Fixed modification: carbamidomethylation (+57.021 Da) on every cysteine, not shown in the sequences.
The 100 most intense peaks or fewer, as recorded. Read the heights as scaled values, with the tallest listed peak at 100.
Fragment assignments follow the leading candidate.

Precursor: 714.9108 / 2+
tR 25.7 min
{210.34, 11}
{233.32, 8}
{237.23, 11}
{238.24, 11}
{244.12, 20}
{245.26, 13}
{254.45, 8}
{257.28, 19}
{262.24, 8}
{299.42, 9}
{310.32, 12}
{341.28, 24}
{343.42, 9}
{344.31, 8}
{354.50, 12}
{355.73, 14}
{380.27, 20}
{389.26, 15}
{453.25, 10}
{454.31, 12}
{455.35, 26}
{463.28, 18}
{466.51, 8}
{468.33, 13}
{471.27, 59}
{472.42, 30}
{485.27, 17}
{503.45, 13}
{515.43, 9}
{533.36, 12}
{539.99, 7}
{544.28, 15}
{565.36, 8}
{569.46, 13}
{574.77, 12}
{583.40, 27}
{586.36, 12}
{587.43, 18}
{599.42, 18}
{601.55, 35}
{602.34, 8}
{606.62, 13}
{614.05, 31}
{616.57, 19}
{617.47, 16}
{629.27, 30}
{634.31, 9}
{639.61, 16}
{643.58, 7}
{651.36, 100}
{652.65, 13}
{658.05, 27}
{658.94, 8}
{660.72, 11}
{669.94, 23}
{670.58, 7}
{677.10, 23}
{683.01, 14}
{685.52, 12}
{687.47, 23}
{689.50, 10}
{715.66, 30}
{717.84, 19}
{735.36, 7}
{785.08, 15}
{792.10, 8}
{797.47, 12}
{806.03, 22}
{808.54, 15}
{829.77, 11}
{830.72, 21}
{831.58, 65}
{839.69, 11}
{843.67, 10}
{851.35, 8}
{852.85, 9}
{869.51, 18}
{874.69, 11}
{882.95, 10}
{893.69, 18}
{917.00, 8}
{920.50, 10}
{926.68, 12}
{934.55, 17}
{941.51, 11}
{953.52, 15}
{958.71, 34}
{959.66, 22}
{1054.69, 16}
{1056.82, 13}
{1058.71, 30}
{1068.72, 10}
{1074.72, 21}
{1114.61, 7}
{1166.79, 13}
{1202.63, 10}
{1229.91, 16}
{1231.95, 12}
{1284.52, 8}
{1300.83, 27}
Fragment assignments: {"262.24": "y2 +SR", "503.45": "y5 +AAV", "616.57": "y6 +L", "830.72": "y8 +DV", "958.71": "y9 +K", "1229.91": "y12 +GVD", "1300.83": "y13 +A", "651.36": "y13++", "257.28": "b3 +KAG", "471.27": "b5 +VD", "599.42": "b6 +K", "926.68": "b9 +DVL", "1068.72": "b11 +AA", "453.25": "b5-H2O", "454.31": "b5-NH3", "959.66": "y9 iso1"}
Interpretation: KAGVDKDVLAAVSR - almost certain, 99%
Molecular formula: C61H109N19O20
Monoisotopic mass: 1427.8096 Da
Mass error: -1.8 ppm
Backbone bonds with an ion: 9 of 13
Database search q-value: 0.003
Measured neutral mass: 1427.807 Da

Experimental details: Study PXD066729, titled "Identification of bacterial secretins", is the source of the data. Cell envelopes isolated by mechanical breakage and differential centrifugation, Triton X-100 autolysis, ultracentrifugation, CsCl and sucrose gradients; nozzle-enriched fractions or SDS-PAGE bands trypsin-digested; label-free LC-MS/MS on Orbitrap Elite. The sample: material: cell envelope. The protease here was trypsin. The peptide ions were fragmented by CID; the mass spectrometer was LTQ Orbitrap Elite. Low-resolution MS/MS; allow 0.5 m/z on fragment masses.